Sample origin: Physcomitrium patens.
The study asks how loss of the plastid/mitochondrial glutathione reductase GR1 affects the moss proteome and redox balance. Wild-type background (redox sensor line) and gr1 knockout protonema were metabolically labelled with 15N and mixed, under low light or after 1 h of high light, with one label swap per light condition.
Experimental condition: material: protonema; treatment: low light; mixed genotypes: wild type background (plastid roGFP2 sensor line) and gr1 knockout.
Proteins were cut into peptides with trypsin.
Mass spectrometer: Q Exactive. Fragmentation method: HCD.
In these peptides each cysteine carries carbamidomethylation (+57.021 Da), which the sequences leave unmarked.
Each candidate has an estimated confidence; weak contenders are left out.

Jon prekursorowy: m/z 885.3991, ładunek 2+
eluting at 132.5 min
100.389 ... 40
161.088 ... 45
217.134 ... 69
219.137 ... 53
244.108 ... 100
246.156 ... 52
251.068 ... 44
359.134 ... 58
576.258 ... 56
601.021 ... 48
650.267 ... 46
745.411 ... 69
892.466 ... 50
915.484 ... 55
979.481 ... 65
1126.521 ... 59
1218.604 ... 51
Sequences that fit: {"GWDEGVM(+15.99)SM(+15.99)SIGEIAR": 0.90}
Error: +4.3 ppm | Explained intensity: 58% | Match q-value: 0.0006 | Source protein: peptidylprolyl isomerase (LOC112274967, A0A2K1L9Z1) | Location: 62-77 | Species: Physcomitrium patens | Precursor neutral mass: 1768.784 Da
Peak annotations:
100.389 ... 40 <n/a>
161.088 ... 45 <n/a>
217.134 ... 69 <n/a>
219.137 ... 53 <n/a>
244.108 ... 100 <b2>
246.156 ... 52 <y2>
251.068 ... 44 <n/a>
359.134 ... 58 <b3>
576.258 ... 56 <n/a>
601.021 ... 48 <n/a>
650.267 ... 46 <n/a>
745.411 ... 69 <y7>
892.466 ... 50 <y8>
915.484 ... 55 <y9-CH4SO>
979.481 ... 65 <y9>
1126.521 ... 59 <y10>
1218.604 ... 51 <y12-CH4SO>